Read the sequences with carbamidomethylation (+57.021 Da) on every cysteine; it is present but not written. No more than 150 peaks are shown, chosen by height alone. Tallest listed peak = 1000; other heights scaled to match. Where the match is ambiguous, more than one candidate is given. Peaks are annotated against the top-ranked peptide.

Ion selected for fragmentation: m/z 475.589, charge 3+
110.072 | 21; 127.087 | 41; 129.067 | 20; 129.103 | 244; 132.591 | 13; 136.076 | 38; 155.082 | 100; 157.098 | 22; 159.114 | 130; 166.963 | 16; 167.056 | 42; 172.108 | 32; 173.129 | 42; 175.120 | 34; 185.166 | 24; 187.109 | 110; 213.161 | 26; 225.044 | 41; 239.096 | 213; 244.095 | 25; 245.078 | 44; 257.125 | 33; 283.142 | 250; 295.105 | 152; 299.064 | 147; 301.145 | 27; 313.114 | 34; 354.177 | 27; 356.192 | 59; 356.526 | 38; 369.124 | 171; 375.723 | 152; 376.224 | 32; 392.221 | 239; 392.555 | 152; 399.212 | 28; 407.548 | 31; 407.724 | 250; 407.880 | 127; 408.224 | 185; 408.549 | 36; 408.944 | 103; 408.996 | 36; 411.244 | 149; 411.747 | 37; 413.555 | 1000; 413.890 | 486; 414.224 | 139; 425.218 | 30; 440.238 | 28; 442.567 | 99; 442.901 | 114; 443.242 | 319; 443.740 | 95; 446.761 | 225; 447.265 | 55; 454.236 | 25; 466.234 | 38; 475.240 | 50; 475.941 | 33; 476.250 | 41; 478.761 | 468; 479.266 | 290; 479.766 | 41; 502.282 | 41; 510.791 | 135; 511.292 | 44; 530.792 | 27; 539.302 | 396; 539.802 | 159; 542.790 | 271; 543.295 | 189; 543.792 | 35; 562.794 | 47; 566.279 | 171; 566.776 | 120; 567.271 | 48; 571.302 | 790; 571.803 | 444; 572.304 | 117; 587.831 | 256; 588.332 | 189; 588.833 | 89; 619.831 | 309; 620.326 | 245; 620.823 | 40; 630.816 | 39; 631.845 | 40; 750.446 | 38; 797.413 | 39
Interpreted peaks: y1 +R at 175.120 | y7^2 at 407.724 | y8^2 +A at 443.242 | y9^2 +A at 478.761 | y10^2 +Q at 542.790 | y11^2 +G at 571.302 | y12^2 +P at 619.831 | y12^3 at 413.555 | y13^3 +S at 442.567 | b2 +VS at 187.109 | y7-64 at 750.446 | y7-17 at 797.413 | y7-64^2 at 375.723 | y7-17^2 at 399.212 | y8-64^2 at 411.244 | y9-64^2 at 446.761 | y10-64^2 at 510.791 | y11-64^2 at 539.302 | y11-17^2 at 562.794 | y12-64^2 at 587.831 | a2 at 159.114 | int. GQA at 257.125 | int. PGQ at 283.142 | int. PGQA at 354.177 | int. PGQAA at 425.218 | y7-64^2 13C at 376.224 | y7^2 13C at 408.224 | y8-64^2 13C at 411.747 | y12^3 13C at 413.890 | y12^3 13C2 at 414.224 | y13^3 13C at 442.901 | y8^2 13C at 443.740 | y9-64^2 13C at 447.265 | y9^2 13C at 479.266 | y9^2 13C2 at 479.766 | y10-64^2 13C at 511.292 | y11-64^2 13C at 539.802 | y10^2 13C at 543.295 | y10^2 13C2 at 543.792 | y11^2 13C at 571.803 | y11^2 13C2 at 572.304 | y12-64^2 13C at 588.332 | y12-64^2 13C2 at 588.833
Assignment: VSPGQAAPAM(+15.99)ARPR [confident, 99%]
Cleavages seen: 8 of 13; Protein: Tonsoku-like protein (TONSL, Q96HA7); Position in protein: 718-731; Order not fixed by the main ion series: P8-P13

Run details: Source organism: Homo sapiens. The proteins were cleaved with trypsin. Fragmentation type: HCD.